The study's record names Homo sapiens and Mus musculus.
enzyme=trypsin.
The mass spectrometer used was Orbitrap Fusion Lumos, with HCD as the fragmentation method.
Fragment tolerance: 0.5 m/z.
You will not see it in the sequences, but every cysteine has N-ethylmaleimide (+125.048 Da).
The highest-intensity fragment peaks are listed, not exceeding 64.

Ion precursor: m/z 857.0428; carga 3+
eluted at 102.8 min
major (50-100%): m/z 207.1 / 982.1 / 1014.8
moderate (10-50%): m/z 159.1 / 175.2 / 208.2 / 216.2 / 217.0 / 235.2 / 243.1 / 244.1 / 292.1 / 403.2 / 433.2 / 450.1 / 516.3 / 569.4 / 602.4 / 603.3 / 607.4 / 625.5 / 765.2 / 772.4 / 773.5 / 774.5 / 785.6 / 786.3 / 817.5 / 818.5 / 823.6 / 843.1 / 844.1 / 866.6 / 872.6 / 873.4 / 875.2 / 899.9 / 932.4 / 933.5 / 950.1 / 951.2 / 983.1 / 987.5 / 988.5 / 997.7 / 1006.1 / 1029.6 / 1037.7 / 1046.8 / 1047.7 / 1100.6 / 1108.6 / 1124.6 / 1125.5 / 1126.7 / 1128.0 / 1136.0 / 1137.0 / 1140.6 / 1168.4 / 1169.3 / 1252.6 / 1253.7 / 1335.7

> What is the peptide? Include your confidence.
SFGWETLDSFM(ox)QHDVQELCR
P(correct): 0.99

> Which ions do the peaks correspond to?
207.1 -> a2 | 982.1 -> y15 2+ | 159.1 -> imm. W | 875.2 -> y13 2+ | 235.2 -> b2 | 1124.6 -> y8 | 292.1 -> b3 | 1037.7 -> y16-H2O 2+ | 987.5 -> y7 | 1046.8 -> y16 2+ | 1168.4 -> y18 2+ | 817.5 -> y12 2+ | 773.5 -> y5 | 516.3 -> y3 | 1125.5 -> y8 13C | 175.2 -> y1 | 607.4 -> b5 | 988.5 -> y7 13C | 1252.6 -> y9 | 1253.7 -> y9 13C | 872.6 -> y6 | 403.2 -> y2